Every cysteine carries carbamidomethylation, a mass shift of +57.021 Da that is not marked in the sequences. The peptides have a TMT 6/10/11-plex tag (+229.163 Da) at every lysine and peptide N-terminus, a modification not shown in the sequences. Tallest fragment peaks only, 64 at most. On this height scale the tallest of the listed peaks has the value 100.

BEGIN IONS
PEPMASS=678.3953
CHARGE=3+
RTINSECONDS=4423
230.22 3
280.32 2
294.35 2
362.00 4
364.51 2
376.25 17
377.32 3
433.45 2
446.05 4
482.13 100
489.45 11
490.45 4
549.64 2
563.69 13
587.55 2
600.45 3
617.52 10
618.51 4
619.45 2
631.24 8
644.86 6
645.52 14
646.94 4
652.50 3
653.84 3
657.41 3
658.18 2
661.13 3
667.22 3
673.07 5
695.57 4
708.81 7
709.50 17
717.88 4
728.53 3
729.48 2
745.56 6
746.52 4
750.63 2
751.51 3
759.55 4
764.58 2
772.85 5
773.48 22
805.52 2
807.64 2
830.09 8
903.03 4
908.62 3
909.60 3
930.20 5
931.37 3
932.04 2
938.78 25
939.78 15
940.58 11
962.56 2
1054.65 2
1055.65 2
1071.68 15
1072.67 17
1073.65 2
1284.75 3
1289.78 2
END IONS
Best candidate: KYPDYYQQIK
Estimated confidence: firm
Modified residues: only the fixed ones; Elemental formula: C88[13C]12H152N17[15N]3O24; Error: +1.9 ppm; Intensity explained: 46%; Backbone bonds with an ion: 7 of 9; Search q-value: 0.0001; From protein: Protein polybromo-1 (PBRM1, Q86U86); Position in protein: 416-425; Taxon: Homo sapiens
What each peak is:
y2+ 489.45
y3+ 617.52
y4+ 745.56
y5+ 908.62
y6+ 1071.68
b1+ 587.55
b1++ 294.35
b2+ 750.63
b4++ 482.13
b5++ 563.69
b6++ 644.86
y3-NH3+ 600.45
y4-NH3+ 728.53
y6-NH3+ 1054.65
y1+ or b2++ 376.25
y2+ isotope 490.45
y3+ isotope 618.51
y4+ isotope 746.52

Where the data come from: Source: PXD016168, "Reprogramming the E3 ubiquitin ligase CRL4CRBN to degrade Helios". Sampled organism(s): Homo sapiens. Sample conditions: run type: fraction series; strain: Jurkat; material: cells; health: T-cell acute lymphoblastic leukemia cell line; time: 4 hours; tmt channels: vehicle (DMSO) x3, ALV1 1 µM, ALV2 1 µM; fraction: 8. The digest was prepared with trypsin. Peptides were fragmented with CID and the spectra were recorded on Orbitrap Fusion Lumos. Expect fragment mass errors of up to 0.5 m/z.